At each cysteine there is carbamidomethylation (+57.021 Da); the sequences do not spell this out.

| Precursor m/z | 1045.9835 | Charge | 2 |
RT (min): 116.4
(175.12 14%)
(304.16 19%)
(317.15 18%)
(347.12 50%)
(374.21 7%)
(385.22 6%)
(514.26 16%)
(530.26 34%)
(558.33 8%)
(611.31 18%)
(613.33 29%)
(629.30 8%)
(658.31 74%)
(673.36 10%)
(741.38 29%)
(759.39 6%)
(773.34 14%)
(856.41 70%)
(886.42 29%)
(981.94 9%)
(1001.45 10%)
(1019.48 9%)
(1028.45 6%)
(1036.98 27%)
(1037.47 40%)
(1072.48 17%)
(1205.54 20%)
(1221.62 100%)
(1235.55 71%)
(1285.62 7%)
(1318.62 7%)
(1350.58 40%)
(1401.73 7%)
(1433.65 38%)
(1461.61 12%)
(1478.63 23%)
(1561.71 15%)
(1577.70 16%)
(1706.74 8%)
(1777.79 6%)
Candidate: KGQAEVQN(+0.98)YADIDGAPEER
P(correct): 0.99
Mods: deamidation on N8
Molecular formula: C87H135N25O35
Theoretical neutral mass: 2089.9552 Da
Precursor mass error: -1.3 ppm
Annotated peaks:
| m/z | ion |
|---|---|
| 175.12 | y1 |
| 304.16 | y2 |
| 385.22 | b4 |
| 514.26 | b5 |
| 530.26 | y4 |
| 613.33 | b6 |
| 658.31 | y6 |
| 741.38 | b7 |
| 773.34 | y7 |
| 856.41 | b8 |
| 886.42 | y8 |
| 981.94 | y18^2 |
| 1001.45 | y9 |
| 1019.48 | b9 |
| 1036.98 | precursor-18^2 |
| 1037.47 | precursor-17^2 |
| 1072.48 | y10 |
| 1205.54 | b11 |
| 1235.55 | y11 |
| 1318.62 | b12 |
| 1350.58 | y12 |
| 1433.65 | b13 |
| 1461.61 | y13-17 |
| 1478.63 | y13 |
| 1561.71 | b15 |
| 1577.70 | y14 |
| 1706.74 | y15 |
| 1777.79 | y16 |

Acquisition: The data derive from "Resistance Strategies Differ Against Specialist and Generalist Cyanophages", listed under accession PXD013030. Conditions of this sample: organism: Synechococcus; treatment: cyanophage infection. Proteins were proteolysed with trypsin. Data were collected with HCD fragmentation on Q Exactive.